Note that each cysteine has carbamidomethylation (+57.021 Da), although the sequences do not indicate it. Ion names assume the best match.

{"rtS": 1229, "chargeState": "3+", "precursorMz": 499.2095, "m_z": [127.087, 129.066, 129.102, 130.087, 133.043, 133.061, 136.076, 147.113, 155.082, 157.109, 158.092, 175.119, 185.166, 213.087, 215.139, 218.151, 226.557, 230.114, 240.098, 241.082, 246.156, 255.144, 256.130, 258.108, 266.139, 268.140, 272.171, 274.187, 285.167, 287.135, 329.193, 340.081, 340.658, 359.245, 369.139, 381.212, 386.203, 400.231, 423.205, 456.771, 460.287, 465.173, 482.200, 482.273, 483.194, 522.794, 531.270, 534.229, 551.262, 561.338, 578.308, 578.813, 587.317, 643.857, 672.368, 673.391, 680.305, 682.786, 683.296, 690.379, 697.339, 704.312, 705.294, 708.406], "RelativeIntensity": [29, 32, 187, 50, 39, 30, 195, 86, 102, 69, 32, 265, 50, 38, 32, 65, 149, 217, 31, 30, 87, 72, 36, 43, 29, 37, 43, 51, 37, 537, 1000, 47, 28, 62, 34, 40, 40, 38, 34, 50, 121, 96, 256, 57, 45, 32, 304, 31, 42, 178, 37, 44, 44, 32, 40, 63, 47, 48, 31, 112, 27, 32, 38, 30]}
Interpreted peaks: 147.113 = y1 +K, 218.151 = y2 +A, 381.212 = y3 +Y, 704.312 = y5 +CY, 682.786 = y11(2+), 705.294 = b6, 129.102 = y1-H2O, 130.087 = y1-NH3, 133.043 = imm C(cam), 136.076 = imm Y
Top candidate: MMRDNGSCYYAK
Confidence: very likely, 90%
Alternatives: n/a
Modified residues: only the fixed ones | Monoisotopic mass: 1494.6054 Da | Mass error: +0.9 ppm | Explained intensity: 13% | Bond coverage: 6 of 11 | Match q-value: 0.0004 | Peptide ends: one end was not made by the enzyme | Residues the ladder does not order: M2-G6, C8-Y9

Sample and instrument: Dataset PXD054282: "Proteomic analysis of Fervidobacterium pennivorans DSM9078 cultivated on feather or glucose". The biological source of the sample is Fervidobacterium pennivorans DSM 9078. Recorded for this sample: strain: DSM 9078; genome: CP003260. Peptides were generated by digestion with trypsin. The measurements were made on Orbitrap Exploris 480.